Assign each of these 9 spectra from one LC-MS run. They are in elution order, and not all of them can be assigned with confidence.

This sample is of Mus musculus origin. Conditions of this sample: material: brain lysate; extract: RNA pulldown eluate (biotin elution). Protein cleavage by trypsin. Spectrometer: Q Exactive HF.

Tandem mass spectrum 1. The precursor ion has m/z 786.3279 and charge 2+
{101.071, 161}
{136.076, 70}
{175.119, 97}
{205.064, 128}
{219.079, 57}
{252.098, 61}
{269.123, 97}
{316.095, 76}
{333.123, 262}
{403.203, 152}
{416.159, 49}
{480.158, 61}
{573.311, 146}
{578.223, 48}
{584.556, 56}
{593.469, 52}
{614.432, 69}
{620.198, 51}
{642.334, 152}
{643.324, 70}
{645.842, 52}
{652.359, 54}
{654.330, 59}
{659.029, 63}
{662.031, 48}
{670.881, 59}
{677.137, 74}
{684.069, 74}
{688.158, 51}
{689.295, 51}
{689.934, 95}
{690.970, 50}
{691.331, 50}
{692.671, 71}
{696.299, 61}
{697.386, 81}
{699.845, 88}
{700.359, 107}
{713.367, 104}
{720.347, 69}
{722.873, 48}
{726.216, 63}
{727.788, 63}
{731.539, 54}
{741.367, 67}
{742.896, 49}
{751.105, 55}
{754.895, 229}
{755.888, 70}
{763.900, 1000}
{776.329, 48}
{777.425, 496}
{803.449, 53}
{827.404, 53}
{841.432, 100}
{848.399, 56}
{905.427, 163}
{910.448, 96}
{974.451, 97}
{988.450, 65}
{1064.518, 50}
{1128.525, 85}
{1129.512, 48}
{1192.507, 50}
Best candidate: unknown

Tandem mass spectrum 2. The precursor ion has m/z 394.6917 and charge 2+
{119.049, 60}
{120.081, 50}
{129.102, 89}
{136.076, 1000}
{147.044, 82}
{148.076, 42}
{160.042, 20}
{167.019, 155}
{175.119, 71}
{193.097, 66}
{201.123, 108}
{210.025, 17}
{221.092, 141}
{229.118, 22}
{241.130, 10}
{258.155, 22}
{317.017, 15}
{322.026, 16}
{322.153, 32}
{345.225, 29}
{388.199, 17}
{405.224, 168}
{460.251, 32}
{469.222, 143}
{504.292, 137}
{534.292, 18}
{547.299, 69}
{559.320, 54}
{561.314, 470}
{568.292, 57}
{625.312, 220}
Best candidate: unidentified

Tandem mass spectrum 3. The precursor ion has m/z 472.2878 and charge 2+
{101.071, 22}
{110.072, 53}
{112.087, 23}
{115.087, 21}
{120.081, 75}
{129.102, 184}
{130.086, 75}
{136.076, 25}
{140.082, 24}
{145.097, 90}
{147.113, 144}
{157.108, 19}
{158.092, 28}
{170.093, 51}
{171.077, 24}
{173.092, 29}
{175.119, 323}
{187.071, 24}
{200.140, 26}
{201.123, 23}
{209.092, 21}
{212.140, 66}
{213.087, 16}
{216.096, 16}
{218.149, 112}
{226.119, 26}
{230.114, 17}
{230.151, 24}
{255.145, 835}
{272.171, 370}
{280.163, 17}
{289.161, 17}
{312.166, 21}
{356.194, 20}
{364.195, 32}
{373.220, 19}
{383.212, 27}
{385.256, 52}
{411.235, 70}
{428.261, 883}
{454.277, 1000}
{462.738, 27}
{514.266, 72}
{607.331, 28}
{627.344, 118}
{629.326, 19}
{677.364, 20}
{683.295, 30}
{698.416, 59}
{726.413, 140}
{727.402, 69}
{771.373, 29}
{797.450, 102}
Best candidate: KAREIQAK
ID confidence: long shot, 35%
Labelled peaks: immonium Q = 101.071, immonium R-17 = 112.087, y1-18 = 129.102, y1-17 = 130.086, y1 = 147.113, b2 = 200.140, y2-17 = 201.123, y2 = 218.149, y4^2 = 230.151, b6 = 726.413, y6-17 = 727.402, b7 = 797.450

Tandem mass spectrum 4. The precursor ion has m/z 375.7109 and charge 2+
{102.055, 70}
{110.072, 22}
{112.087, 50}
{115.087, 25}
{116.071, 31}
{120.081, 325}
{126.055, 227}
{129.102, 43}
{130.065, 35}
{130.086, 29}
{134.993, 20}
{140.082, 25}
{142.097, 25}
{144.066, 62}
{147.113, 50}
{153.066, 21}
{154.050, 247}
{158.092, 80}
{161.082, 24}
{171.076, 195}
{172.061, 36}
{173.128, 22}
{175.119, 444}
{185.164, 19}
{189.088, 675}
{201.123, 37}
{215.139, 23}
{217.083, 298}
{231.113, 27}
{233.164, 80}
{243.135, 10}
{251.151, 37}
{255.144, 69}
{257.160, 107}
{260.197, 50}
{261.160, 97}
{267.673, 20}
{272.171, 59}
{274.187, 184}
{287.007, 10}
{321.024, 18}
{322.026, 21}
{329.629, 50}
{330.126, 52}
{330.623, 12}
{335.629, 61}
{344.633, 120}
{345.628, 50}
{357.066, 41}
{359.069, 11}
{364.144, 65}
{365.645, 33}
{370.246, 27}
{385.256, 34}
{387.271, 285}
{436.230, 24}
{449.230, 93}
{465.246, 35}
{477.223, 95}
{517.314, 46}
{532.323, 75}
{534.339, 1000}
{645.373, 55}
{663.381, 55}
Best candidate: none found

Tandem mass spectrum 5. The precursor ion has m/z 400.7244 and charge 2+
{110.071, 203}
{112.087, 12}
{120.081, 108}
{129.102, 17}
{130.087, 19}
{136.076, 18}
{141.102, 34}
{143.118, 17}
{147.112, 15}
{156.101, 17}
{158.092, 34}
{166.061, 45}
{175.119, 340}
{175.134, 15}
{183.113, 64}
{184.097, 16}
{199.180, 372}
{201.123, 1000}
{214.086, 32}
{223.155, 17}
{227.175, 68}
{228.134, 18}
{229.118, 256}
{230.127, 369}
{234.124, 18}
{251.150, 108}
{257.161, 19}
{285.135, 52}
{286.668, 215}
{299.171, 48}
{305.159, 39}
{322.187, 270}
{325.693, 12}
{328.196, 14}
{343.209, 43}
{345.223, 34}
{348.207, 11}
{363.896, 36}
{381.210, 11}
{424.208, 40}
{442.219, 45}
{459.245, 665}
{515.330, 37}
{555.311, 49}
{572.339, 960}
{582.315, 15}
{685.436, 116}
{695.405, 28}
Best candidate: unknown

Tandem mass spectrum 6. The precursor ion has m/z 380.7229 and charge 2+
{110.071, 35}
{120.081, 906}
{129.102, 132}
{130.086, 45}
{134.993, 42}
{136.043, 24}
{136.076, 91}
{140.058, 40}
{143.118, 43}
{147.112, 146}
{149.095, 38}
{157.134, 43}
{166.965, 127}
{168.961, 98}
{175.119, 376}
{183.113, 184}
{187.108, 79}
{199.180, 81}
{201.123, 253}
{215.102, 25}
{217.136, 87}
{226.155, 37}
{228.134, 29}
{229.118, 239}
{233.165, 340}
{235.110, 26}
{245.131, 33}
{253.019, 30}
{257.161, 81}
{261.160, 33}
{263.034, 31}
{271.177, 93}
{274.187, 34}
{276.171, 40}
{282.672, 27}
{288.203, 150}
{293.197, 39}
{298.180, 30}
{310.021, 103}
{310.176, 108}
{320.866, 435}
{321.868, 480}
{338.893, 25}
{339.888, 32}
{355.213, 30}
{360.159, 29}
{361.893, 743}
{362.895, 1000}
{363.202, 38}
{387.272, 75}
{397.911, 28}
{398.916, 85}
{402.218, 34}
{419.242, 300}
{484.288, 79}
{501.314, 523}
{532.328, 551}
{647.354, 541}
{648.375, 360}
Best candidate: no confident match

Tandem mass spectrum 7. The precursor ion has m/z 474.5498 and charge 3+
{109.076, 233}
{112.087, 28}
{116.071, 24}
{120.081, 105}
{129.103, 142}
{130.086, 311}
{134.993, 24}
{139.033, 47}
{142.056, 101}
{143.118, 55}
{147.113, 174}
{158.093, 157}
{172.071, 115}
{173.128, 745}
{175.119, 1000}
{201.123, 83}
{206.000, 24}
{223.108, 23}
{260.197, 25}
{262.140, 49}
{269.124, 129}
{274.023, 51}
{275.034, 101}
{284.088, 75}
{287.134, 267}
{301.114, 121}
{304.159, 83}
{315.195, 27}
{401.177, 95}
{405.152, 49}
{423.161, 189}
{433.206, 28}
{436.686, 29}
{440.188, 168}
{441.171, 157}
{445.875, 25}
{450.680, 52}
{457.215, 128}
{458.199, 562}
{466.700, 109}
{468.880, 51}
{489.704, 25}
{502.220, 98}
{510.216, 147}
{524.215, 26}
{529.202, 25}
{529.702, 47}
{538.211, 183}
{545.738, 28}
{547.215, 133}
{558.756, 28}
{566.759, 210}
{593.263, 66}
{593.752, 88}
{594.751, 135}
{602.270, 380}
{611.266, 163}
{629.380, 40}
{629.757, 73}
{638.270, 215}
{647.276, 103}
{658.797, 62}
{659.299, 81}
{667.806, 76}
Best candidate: no confident match

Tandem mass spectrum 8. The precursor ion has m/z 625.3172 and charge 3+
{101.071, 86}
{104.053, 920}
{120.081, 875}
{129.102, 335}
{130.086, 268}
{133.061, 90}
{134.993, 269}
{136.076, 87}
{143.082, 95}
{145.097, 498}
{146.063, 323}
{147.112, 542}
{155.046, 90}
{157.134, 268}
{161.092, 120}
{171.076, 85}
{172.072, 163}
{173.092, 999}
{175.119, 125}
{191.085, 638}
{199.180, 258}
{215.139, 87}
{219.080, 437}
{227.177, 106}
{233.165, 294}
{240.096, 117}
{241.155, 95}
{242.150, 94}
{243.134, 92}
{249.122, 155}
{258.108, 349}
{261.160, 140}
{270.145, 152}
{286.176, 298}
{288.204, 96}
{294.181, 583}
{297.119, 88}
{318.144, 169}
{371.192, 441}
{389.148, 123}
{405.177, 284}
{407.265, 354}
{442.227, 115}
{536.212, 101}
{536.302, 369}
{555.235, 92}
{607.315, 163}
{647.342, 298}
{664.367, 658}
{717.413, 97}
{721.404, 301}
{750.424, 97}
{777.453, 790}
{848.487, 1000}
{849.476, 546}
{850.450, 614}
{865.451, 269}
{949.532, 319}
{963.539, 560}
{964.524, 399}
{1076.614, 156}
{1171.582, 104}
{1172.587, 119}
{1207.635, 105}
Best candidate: no confident match

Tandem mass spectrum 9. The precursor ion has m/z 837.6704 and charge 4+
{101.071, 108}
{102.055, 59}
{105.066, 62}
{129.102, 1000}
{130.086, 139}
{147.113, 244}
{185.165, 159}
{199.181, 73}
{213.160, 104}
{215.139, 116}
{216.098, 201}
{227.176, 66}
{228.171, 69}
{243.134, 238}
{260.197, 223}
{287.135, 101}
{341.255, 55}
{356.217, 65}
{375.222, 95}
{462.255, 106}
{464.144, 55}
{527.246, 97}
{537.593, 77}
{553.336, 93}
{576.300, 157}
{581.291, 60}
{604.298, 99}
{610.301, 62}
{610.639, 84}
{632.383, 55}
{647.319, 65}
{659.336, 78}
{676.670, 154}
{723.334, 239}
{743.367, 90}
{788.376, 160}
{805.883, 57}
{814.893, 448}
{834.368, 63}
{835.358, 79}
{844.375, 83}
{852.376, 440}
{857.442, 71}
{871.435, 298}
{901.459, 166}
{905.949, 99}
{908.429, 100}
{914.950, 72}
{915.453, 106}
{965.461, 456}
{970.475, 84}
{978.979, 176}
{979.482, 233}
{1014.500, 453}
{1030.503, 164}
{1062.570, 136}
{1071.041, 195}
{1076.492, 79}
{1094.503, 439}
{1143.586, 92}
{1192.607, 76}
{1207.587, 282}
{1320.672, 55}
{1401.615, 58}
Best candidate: no peptide assigned